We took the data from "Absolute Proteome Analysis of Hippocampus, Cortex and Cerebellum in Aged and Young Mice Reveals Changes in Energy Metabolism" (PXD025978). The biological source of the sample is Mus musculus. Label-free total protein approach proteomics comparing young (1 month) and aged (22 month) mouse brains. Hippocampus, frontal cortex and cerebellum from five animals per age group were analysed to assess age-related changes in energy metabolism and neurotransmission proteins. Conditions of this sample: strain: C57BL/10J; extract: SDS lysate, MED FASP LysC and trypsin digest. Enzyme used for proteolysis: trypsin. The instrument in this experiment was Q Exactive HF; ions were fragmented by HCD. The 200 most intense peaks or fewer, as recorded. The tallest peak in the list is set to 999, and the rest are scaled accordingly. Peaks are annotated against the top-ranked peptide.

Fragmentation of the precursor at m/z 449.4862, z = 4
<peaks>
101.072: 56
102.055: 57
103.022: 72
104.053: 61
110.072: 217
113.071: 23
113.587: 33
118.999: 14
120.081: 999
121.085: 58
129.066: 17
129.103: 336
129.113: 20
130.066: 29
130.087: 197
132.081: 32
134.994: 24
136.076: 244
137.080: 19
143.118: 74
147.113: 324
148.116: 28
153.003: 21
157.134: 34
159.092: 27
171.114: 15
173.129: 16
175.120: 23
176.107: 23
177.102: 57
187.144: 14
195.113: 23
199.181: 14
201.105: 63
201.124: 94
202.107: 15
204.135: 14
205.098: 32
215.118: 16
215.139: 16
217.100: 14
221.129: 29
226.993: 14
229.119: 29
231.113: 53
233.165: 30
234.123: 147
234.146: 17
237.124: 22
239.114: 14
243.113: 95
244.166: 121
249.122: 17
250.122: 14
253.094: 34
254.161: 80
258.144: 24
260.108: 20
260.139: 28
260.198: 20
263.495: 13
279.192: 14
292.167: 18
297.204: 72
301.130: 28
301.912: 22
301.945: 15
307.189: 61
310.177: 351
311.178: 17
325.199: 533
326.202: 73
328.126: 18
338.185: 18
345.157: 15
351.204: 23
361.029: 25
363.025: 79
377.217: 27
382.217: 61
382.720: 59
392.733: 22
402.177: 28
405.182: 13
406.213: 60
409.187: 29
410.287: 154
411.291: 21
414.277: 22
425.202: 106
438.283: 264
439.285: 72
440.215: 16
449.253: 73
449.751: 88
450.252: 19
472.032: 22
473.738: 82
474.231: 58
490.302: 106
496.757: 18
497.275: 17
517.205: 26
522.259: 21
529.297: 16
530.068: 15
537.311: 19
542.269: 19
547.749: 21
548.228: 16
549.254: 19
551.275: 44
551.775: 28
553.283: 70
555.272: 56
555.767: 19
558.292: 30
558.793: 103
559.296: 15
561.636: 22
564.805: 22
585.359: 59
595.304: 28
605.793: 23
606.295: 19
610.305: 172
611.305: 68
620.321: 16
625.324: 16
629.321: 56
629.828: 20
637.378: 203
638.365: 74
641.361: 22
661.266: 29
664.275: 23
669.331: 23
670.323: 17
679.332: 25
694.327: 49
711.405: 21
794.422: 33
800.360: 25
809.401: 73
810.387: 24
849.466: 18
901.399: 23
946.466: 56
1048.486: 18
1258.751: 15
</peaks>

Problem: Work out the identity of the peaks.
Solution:
- 110.07: immonium H
- 120.08: immonium F
- 121.09: immonium F M+1
- 129.10: y1-H2O
- 129.11: a1
- 130.09: y1-NH3
- 136.08: immonium Y
- 137.08: immonium Y M+1
- 143.12: int GL-CO
- 147.11: y1
- 148.12: y1 M+1
- 171.11: int GL
- 201.12: int LN[Deamidated]-CO
- 221.13: int FT-CO
- 229.12: int LN[Deamidated]
- 231.11: int FT-H2O
- 249.12: int FT
- 253.09: int HD
- 254.16: b2
- 292.17: y2-H2O
- 297.20: a3
- 301.13: int YH
- 307.19: b3-H2O
- 310.18: y2
- 311.18: y2 M+1
- 325.20: b3
- 326.20: b3 M+1
- 402.18: int TYH
- 409.19: int HDVG
- 410.29: a4
- 411.29: a4 M+1
- 425.20: y3
- 438.28: b4
- 439.29: b4 M+1
- 473.74: y8 2+
- 517.21: int TYHD
- 542.27: b9-H2O 2+
- 551.28: b9 2+
- 551.78: b9 2+ M+1
- 555.27: y9 2+
- 585.36: b5
- 595.30: y5
- 605.79: y10 2+
- 606.30: y10 2+ M+1
- 620.32: b11-H2O 2+
- 629.32: b11 2+
- 629.83: b11 2+ M+1
- 670.32: y11-H2O 2+
- 679.33: y11 2+
- 809.40: y7
- 849.47: b7
- 946.47: y8

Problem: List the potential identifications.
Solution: RPAIFTYHDVGLN[Deamidated]YK, 0.99

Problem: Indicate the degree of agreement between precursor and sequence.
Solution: Error +3.1 ppm vs. calculated m/z 449.4848.

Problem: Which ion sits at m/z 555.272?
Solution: The m/z 555.272 peak is y9 2+, meaning the last 9 residues (YHDVGLNYK), charge 2+.

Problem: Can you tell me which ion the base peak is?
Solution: Ion immonium F is the peak at m/z 120.081: the immonium ion of phenylalanine.

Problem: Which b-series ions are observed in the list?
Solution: b2, b3, b4, b5, b7, b9 and b11.